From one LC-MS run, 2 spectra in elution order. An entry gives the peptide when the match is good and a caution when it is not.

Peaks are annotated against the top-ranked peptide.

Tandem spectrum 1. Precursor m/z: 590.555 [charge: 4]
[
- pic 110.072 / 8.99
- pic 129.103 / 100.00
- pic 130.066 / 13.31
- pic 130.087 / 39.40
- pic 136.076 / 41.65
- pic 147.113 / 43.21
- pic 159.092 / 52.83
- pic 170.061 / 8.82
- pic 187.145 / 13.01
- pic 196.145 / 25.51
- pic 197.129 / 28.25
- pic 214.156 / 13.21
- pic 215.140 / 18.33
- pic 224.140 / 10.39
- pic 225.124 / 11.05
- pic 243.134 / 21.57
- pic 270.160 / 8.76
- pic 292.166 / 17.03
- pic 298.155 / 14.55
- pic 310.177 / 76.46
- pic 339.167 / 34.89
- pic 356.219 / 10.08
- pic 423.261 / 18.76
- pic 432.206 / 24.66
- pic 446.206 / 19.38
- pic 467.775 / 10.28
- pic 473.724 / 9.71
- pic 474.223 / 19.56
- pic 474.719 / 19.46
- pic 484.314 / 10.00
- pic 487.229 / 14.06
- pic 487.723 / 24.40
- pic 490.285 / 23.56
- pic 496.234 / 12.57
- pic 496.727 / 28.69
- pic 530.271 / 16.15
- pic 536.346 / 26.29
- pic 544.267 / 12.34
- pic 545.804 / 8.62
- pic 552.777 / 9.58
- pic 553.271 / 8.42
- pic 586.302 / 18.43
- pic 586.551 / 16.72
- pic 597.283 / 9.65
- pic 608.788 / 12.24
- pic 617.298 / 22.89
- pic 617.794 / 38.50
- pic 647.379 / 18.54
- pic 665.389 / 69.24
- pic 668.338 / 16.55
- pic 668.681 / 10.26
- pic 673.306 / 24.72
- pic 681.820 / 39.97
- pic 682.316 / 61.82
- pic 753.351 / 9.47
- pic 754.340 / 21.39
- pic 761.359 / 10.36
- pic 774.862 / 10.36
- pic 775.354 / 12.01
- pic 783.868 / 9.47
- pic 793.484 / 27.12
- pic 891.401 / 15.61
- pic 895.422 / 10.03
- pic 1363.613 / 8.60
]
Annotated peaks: imm. H at 110.072; y1-H2O at 129.103; y1-NH3 at 130.087; imm. Y at 136.076; y1 at 147.113; imm. W at 159.092; TI-CO internal at 187.145; TI-H2O internal at 197.129; a2 at 214.156; TI internal at 215.140; b2-H2O at 224.140; b2-NH3 at 225.124; IE internal at 243.134; y2-H2O at 292.166; y2 at 310.177; b3-H2O at 339.167; ELI internal at 356.219; y3 at 423.261; b7-NH3^2+ at 446.206; KELI internal at 484.314; y7^2+ at 490.285; b8-H2O^2+ at 496.234; b8-NH3^2+ at 496.727; y16^4+ at 530.271; y4 at 536.346; y8-H2O^2+ at 545.804; b9-H2O^2+ at 552.777; b9-NH3^2+ at 553.271; prec-NH3^4+ at 586.302; prec-NH3^4+ iso1 at 586.551; b10-H2O^2+ at 617.298; b10-NH3^2+ at 617.794; y5-H2O at 647.379; y5 at 665.389; b11-H2O^2+ at 681.820; b11-NH3^2+ at 682.316; b6-H2O at 753.351; b6-NH3 at 754.340; b12-H2O^2+ at 774.862; b12-NH3^2+ at 775.354; b12^2+ at 783.868; y6 at 793.484; b7-NH3 at 891.401; b11-NH3 at 1363.613
Sequences that fit: {"QLDEREHTIEEWKELIYK": "90%"}
Calculated monoisotopic mass: 2358.1856 Da
Matched intensity: 79%
Order not fixed by the main ion series: Q1-L2, D3-E11

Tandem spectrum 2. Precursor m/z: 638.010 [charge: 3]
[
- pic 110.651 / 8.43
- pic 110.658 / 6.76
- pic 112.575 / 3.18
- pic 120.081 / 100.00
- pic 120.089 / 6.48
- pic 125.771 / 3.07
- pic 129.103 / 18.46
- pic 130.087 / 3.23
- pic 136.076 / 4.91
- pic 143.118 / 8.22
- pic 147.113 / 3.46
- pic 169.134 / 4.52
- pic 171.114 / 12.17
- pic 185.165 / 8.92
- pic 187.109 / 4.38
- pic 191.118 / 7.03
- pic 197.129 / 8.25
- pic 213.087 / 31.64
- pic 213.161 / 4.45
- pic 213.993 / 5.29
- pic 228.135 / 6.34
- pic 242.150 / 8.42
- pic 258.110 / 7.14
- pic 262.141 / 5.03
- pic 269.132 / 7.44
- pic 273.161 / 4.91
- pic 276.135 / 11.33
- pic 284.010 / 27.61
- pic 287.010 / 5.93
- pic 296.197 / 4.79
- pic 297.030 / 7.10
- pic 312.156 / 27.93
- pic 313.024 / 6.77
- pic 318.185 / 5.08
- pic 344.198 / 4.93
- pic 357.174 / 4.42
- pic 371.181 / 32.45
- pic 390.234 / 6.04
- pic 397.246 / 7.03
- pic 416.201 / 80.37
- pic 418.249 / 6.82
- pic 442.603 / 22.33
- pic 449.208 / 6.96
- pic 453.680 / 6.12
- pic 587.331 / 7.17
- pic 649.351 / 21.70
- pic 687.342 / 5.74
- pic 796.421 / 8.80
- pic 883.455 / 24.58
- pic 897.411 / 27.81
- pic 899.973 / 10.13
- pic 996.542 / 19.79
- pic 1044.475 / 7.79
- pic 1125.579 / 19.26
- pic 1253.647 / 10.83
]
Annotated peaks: imm. F at 120.081; y1-H2O at 129.103; y1-NH3 at 130.087; a2 at 143.118; y1 at 147.113; b2 at 171.114; y3-NH3^2+ at 187.109; AGL internal at 242.150; y2 at 262.141; GFA internal at 276.135; b3 at 318.185; y3 at 390.234; y6 at 649.351; y7 at 796.421; y8 at 883.455; y17^2+ at 899.973; y9 at 996.542; y10 at 1125.579
Sequences that fit: {"LGFAGLVQ(+0.98)EISFGTTKDK": "65%", "LGFAGLVQEISFGTTKDK at M+1": "30%"}
Either deamidation, or the instrument picked a heavier isotope.

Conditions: The material is from Homo sapiens. Cleaved with trypsin. Fragmented using HCD.